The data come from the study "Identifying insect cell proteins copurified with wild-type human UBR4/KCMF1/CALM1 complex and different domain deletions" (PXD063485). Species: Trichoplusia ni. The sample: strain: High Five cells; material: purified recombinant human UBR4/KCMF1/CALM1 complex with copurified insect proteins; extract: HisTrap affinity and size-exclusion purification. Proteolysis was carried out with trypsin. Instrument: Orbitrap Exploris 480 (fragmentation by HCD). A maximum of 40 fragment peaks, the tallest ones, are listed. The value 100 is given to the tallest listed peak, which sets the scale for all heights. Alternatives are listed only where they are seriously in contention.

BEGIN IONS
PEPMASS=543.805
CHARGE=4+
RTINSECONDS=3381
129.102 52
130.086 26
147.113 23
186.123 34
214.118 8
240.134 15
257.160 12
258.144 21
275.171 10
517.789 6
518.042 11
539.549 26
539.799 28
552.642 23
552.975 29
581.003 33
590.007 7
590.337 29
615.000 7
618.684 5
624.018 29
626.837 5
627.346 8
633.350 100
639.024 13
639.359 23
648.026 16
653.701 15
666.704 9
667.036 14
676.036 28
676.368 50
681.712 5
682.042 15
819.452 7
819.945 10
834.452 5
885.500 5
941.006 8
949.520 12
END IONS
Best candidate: NVVGARRSSWRVISSIEQK - 90%
Modified residues: none
Source protein: 14-3-3 protein zeta (LOC113496323, A0A7E5VT04)
Organism: Trichoplusia ni
Stretches of unproven order: N1-V2, V3-S15
Peak labels: 147.113: y1, 275.171: y2, 653.701: y17(3+), 214.118: b2, 552.642: b15(3+), 590.337: b16(3+), 949.520: b17(2+), 633.350: b17(3+), 676.036: b18(3+), 129.102: y1-H2O, 130.086: y1-NH3, 257.160: y2-H2O, 258.144: y2-NH3, 885.500: y8-H2O, 626.837: b11-NH3(2+), 676.368: b12-NH3(2+), 819.452: b15-H2O(2+), 819.945: b15-NH3(2+), 941.006: b17-NH3(2+), 186.123: a2, 539.549: p-NH3(4+), 539.799: p-NH3(4+) M+1, 552.975: b15(3+) M+1